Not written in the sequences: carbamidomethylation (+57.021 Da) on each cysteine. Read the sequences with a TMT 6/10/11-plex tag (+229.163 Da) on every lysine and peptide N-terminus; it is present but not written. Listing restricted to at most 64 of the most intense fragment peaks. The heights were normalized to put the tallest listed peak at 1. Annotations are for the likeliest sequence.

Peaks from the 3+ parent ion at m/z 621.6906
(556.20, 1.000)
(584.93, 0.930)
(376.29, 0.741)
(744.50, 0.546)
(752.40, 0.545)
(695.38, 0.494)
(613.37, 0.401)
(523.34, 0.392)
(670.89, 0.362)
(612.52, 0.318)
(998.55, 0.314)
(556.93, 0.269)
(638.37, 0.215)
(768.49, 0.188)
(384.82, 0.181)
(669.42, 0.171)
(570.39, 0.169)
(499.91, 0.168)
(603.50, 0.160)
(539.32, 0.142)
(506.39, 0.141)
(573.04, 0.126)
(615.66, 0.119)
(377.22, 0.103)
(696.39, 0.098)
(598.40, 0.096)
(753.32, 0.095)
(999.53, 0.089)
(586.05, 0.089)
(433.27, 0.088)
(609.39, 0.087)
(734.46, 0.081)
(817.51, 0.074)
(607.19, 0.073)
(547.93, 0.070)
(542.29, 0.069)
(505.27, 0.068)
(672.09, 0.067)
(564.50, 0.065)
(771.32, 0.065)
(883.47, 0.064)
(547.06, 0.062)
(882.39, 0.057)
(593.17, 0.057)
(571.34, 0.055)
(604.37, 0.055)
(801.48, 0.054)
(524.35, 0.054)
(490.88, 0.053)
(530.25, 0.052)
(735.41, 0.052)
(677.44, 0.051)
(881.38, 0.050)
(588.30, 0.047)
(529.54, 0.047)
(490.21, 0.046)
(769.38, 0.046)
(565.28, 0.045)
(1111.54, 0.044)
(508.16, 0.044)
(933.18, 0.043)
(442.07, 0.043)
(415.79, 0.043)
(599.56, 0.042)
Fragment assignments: 376.29 = y1+, 377.22 = y1+ isotope, 384.82 = b6++, 433.27 = y6++ or b7-H2O++, 499.91 = b8++, 506.39 = y2-NH3+, 523.34 = y2+, 524.35 = y2+ isotope, 539.32 = y8-H2O++, 556.20 = b9++, 570.39 = b4+, 571.34 = b4+ isotope, 584.93 = b10++, 613.37 = b11++, 615.66 = prec-H2O+++, 638.37 = y3+, 669.42 = b5+, 670.89 = b12++, 677.44 = y4-H2O+, 695.38 = y4+, 696.39 = y4+ isotope, 734.46 = y5-H2O+, 744.50 = b13++, 752.40 = y5+, 768.49 = b6+, 769.38 = b6+ isotope, 883.47 = b7+, 998.55 = b8+, 999.53 = b8+ isotope
Proposed sequence: GALVVVN(+0.98)DLGGDFK
Match probability: 0.98
Close rivals: none close
Modified residues: deamidation on N7; Formula: C79[13C]8H141N17[15N]2O25; Matched intensity: 74%; Backbone bonds with an ion: 10 of 13; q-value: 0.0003; Protein match: Peroxisomal multifunctional enzyme type 2 (Hsd17b4, P97852); Residues: 33-46; Protein's organism: Rattus norvegicus; Observed mass: 1862.050 Da; Residues the ladder does not order: G1-V4

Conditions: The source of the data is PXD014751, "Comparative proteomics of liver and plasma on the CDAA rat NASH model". Sampled organism(s): Rattus norvegicus. Experimental condition: strain: Han Wistar (RjHan:WI); time: 12 weeks on diet; diet: CDAA and CSAA animals mixed in one TMT plex. The sample was digested using trypsin. The fragmentation method was CID, and the measurements were made on Orbitrap Fusion Lumos. Fragment masses are of low resolution, good to about 0.5 m/z.